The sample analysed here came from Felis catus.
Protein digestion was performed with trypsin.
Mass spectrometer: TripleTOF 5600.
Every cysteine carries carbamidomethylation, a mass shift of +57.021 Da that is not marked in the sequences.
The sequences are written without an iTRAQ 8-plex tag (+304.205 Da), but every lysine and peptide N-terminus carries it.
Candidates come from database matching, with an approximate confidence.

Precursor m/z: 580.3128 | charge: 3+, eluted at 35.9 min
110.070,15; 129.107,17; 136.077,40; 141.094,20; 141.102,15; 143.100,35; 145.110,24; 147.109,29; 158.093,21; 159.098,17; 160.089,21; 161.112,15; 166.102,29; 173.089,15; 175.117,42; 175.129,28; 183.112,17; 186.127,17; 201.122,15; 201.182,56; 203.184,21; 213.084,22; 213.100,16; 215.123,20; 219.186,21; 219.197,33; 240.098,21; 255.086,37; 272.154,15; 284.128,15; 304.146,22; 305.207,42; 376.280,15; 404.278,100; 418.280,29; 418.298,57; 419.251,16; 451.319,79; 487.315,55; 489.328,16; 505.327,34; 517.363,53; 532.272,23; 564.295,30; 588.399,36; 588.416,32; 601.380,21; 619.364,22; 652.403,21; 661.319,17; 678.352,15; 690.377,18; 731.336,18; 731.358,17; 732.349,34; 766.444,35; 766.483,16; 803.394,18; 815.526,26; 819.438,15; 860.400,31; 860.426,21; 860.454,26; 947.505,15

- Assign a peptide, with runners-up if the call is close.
  #1 ISFNLGAAEEVER (secure, 99%)

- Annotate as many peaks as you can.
  175.12  y1
532.27  y4
661.32  y5
732.35  y6
803.39  y7
860.40  y8
418.30  b1
505.33  b2
652.40  b3
766.44  b4
158.09  y1-NH3
487.32  b2-H2O